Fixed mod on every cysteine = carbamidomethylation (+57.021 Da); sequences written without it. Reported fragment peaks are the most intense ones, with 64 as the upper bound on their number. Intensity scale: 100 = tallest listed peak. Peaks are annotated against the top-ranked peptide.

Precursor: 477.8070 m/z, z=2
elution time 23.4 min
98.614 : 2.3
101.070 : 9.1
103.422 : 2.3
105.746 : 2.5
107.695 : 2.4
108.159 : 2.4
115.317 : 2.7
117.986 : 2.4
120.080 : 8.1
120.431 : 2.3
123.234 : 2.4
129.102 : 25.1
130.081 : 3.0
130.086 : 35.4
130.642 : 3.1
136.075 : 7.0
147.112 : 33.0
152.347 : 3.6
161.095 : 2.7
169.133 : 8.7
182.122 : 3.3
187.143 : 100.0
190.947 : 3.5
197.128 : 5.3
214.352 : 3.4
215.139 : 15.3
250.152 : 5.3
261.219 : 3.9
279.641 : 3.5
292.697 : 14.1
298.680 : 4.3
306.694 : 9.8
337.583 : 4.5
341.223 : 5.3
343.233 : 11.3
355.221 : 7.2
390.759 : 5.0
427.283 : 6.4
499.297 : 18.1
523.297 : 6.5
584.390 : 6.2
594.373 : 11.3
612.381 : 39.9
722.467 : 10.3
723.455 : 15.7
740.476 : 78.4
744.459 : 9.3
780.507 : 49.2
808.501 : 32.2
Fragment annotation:
- 147.112: y1
- 343.233: y3
- 740.476: y6
- 427.283: y7++
- 215.139: b2
- 499.297: b4
- 250.152: b4++
- 612.381: b5
- 306.694: b5++
- 355.221: b6++
- 808.501: b7
- 129.102: y1-H2O
- 130.086: y1-NH3
- 723.455: y6-NH3
- 197.128: b2-H2O
- 594.373: b5-H2O
- 187.143: a2
- 584.390: a5
- 780.507: a7
- 101.070: immonium Q
Sequence: TIQRLPVK
ID confidence: 0.98
Elemental formula: C43H79N13O11
Share of listed intensity explained: 79%
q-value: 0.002
Protein: Secretion protein HlyD family protein (Fjoh_4903, A5FA65)
Protein positions: 324-331
Species: Flavobacterium johnsoniae
Neutral mass: 953.599 Da
Residues whose order the peaks leave open: Q3-R4

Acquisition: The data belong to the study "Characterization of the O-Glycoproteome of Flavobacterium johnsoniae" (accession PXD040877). Sampled organism(s): Flavobacterium johnsoniae UW101. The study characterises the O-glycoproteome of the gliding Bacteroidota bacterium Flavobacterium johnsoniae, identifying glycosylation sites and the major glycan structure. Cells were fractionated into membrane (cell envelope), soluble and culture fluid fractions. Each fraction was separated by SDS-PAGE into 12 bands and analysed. Sample conditions: strain: UW101; extract: SDS-PAGE gel bands, trypsin digest. Proteolytic enzyme: trypsin. MS instrument: Orbitrap Fusion Lumos.